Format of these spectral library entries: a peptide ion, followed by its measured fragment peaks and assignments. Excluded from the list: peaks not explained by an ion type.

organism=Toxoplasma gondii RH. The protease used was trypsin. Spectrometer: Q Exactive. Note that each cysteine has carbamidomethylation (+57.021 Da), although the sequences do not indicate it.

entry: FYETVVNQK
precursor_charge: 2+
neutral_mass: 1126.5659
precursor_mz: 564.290
peak_mz: [101.071,120.081,129.102,130.086,136.076,147.113,201.124,214.118,243.109,257.161,258.144,265.118,275.171,283.144,293.113,311.139,312.155,330.164,342.178,372.187,376.149,389.214,394.159,429.234,440.180,471.257,481.751,488.282,523.219,541.228,587.351,622.282,688.399,799.429,817.440,980.506]
RelativeIntensity: [22,836,51,20,705,45,27,23,47,39,73,48,69,999,66,270,56,38,31,94,30,247,23,15,38,44,19,225,29,18,131,15,310,108,501,107]
label: ["imm. Q","imm. F","y1-H2O","y1-NH3","imm. Y","y1","TV internal","VN internal","NQ internal","y2-H2O","y2-NH3","YE-CO internal","y2","a2","YE internal","b2","ETV-H2O internal","ETV internal","VNQ internal","y3-NH3","YET-H2O internal","y3","YET internal","ETVV internal","b3","y4-NH3","y8-H2O^2","y4","b4-H2O","b4","y5","b5-H2O","y6","y7-H2O","y7","y8"]
Posterior probability: 99%